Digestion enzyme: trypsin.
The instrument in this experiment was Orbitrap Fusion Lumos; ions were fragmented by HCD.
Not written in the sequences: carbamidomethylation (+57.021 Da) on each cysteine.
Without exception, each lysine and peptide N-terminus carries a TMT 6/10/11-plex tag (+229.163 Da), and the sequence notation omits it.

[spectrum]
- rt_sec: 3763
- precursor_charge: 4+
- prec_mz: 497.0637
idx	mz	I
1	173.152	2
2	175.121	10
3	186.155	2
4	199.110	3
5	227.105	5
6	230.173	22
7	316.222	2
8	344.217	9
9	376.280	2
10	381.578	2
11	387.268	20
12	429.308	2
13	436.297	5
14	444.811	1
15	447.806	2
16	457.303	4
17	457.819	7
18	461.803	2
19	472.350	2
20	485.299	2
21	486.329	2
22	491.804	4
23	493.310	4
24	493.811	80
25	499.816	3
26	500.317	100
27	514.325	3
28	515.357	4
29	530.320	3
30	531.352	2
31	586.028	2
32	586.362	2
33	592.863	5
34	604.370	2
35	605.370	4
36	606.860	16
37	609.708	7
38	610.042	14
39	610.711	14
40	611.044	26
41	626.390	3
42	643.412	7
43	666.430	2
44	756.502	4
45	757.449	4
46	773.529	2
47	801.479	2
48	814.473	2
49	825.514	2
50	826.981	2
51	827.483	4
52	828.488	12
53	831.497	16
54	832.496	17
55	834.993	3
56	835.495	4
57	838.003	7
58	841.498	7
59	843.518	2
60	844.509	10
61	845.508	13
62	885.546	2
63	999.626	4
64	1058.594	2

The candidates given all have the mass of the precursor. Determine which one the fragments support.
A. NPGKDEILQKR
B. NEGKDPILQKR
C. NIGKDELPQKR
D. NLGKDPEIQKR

NLGKDPEIQKR, candidate D. b and y ions matched to peaks: 6 for A, 6 for B, 9 for C and 11 for D.

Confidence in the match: 99%
Fragment annotation:
| m/z | ion |
|---|---|
| 175.121 | y1 |
| 773.529 | y4 |
| 387.268 | y4++ |
| 999.626 | y6 |
| 500.317 | y6++ |
| 344.217 | b1 |
| 457.303 | b2 |
| 514.325 | b3 |
| 436.297 | b4++ |
| 493.811 | b5++ |
| 606.860 | b7++ |
| 515.357 | y2-NH3 |
| 643.412 | y3-NH3 |
| 756.502 | y4-NH3 |
| 885.546 | y5-NH3 |
| 491.804 | y6-NH3++ |
| 485.299 | b5-NH3++ |
| 316.222 | a1 |
| 429.308 | a2 |
| 486.329 | a3 |
| 199.110 | PE-CO internal |
| 227.105 | PE internal |
| 530.320 | GKD internal |
| 825.514 | PEIQK internal |
| 230.173 | intact tag |